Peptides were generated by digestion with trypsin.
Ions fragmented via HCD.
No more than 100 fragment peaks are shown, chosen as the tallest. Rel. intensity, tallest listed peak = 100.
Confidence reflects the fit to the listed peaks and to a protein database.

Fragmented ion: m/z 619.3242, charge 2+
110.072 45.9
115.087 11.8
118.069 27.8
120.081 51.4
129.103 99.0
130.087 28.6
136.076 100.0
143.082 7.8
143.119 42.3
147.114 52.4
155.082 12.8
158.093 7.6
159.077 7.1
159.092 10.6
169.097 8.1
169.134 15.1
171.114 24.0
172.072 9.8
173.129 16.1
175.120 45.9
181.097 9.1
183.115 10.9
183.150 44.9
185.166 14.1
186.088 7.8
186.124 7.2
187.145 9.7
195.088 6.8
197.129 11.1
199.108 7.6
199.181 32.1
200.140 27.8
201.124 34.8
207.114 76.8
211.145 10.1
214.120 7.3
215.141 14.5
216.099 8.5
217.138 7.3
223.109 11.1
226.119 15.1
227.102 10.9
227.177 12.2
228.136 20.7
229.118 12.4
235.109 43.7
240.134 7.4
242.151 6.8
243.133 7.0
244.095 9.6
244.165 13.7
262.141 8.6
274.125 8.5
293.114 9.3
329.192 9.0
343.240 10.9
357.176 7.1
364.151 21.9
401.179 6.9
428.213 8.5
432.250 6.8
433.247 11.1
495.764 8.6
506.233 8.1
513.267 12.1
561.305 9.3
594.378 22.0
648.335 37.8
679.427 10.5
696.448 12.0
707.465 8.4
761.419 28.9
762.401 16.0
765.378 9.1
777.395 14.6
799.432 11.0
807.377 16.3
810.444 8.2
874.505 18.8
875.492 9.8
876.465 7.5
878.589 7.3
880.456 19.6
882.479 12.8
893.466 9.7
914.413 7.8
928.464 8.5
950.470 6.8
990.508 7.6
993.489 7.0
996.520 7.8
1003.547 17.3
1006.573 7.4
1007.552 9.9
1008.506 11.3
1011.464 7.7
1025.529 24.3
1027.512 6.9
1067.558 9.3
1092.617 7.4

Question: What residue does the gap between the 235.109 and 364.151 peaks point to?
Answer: Taking the difference yields 129.042, in agreement with glutamate (E), residue mass 129.043.

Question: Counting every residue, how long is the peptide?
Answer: The peptide is 11 residues long.

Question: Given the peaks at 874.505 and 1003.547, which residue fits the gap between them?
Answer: Spacing 129.042 -> glutamate (E), residue mass 129.043.

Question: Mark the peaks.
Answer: 147.114 -> y1; 433.247 -> y4; 561.305 -> y5; 648.335 -> y6; 761.419 -> y7; 874.505 -> y8; 1003.547 -> y9; 235.109 -> b2; 364.151 -> b3; 129.103 -> y1-H2O; 130.087 -> y1-NH3; 207.114 -> a2; 401.179 -> int(SQNA); 136.076 -> Y immonium

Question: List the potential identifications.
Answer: AYELLSQNATK
Match probability: 0.99

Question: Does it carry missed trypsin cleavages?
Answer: Zero missed sites.

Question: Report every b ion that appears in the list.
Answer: b2 and b3.

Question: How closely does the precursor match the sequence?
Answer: The mass error is -0.9 ppm, as the calculated m/z is 619.3248.

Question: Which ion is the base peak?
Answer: m/z: 136.076 | Ion: Y immonium | Description: the immonium ion of tyrosine